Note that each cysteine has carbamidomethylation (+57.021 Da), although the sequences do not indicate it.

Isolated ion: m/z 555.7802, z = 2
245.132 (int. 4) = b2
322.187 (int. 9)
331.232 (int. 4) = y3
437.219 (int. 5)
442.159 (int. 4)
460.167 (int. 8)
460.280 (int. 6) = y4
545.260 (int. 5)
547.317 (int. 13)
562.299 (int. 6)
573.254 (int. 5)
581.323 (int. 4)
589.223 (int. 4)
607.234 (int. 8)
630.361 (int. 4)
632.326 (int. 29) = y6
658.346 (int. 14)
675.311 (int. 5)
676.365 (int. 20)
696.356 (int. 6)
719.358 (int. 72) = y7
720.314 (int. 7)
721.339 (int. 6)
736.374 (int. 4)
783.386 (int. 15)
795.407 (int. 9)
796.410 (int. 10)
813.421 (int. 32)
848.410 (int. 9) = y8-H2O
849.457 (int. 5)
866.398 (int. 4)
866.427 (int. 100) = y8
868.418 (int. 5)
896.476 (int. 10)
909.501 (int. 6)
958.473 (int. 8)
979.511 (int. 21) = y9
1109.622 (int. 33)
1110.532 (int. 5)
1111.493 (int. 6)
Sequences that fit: {"MLFSGDEALK": 0.99}
Modified residues: none
Chemical formula: C49H79N11O16S
Error: +2.8 ppm
Cleavages seen: 6 of 9
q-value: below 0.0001
Source protein: Probable ATP-binding protein YbiT (D1631_01175, A0A3M7LGC0)
Neutral mass: 1109.546 Da
Order not shown by the fragments: G5-D6, A8-K10

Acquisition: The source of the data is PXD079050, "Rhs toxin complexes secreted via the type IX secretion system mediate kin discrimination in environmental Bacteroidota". Taxonomy: Chryseobacterium nematophagum. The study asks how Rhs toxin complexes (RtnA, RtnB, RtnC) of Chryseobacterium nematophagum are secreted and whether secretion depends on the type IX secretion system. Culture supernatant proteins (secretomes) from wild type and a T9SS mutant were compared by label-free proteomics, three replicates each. Experimental condition: material: culture supernatant (secreted proteins); time: overnight culture; extract: TCA precipitation. Proteins were digested with trypsin. The instrument in this experiment was timsTOF HT.